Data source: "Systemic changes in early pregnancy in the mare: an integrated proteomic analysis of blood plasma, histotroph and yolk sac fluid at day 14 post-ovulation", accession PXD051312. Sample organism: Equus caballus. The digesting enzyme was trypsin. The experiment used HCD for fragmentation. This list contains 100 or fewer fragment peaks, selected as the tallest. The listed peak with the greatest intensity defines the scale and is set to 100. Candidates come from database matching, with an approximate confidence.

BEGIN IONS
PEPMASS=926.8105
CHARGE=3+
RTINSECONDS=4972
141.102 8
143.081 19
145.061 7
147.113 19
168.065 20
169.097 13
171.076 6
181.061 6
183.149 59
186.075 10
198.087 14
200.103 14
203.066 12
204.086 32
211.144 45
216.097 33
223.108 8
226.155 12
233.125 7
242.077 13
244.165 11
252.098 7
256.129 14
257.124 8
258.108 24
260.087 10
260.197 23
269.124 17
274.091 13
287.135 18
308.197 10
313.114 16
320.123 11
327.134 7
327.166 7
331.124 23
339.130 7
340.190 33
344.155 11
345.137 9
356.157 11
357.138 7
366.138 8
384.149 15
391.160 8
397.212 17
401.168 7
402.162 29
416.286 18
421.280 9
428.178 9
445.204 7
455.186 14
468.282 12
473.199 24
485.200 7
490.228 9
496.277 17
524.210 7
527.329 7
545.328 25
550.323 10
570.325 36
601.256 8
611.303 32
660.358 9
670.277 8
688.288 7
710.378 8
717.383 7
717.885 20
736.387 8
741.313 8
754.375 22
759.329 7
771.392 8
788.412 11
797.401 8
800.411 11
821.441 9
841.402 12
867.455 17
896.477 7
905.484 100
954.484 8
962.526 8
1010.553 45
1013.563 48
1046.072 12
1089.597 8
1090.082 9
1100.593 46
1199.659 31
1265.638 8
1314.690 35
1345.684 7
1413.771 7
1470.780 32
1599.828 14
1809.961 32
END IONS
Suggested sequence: AADSGAQSAPLPLEGVDVSPKQDEGVLK (very high, 99%)
Formula: C119H196N32O44 | Error: +0.5 ppm | Intensity explained: 71% | Protein: peptidylprolyl isomerase (FKBP4, A0A3Q2HX27) | Protein's organism: Equus caballus | Neutral mass: 2777.410 Da
Annotated peaks: 147.113: y1, 260.197: y2, 416.286: y4, 545.328: y5, 660.358: y6, 788.412: y7, 1013.563: y9, 1100.593: y10, 1199.659: y11, 1314.690: y12, 1413.771: y13, 1470.780: y14, 1599.828: y15, 800.411: y15^2, 1809.961: y17, 905.484: y17^2, 1010.553: y19^2, 1046.072: y20^2, 1089.597: y21^2, 143.081: b2, 258.108: b3, 345.137: b4, 402.162: b5, 473.199: b6, 601.256: b7, 688.288: b8, 759.329: b9, 771.392: y7-NH3, 896.477: y17-H2O^2, 1345.684: y27-NH3^2, 327.134: b4-H2O, 384.149: b5-H2O, 455.186: b6-H2O, 670.277: b8-H2O, 741.313: b9-H2O, 445.204: a6, 141.102: int AP-CO, 145.061: int SG, 169.097: int AP, 183.149: int PL-CO, 198.087: int QS-H2O, 200.103: int AQ, 203.066: int DS, 211.144: int PL, 216.097: int QS, 226.155: int PK, 242.077: int DSG-H2O, 256.129: int SAP, 257.124: int GAQ, 260.087: int DSG, 269.124: int AQS-H2O, 287.135: int AQS, 308.197: int PLP, 331.124: int ADSG, 344.155: int SGAQ, 401.168: int EGVD, 421.280: int PLPL, 496.277: int PLEGV, 550.323: int PLPLE, 611.303: int PLEGVD